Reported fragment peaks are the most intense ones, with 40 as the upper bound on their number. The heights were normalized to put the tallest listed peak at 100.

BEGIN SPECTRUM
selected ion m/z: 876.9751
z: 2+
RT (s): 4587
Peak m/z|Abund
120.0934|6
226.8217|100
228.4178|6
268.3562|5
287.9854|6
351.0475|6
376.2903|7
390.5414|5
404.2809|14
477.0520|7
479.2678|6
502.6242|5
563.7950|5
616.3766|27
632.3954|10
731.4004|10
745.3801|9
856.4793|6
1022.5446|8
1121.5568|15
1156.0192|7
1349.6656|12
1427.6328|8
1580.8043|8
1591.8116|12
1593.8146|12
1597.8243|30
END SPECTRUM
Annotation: y6 = 616.38, y7 = 731.40, y10 = 1121.56, y12 = 1349.67, b1 = 404.28, b3 = 632.40, b6 = 1022.54, a1 = 376.29
Best hit: (+304.21)-VLN(+0.98)QFDDAGIVTR 80%; alternatively another sequence or form 20%
Observed mass: 1751.936 Da

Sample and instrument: Proteolysis: trypsin. The data come from Orbitrap Fusion Lumos.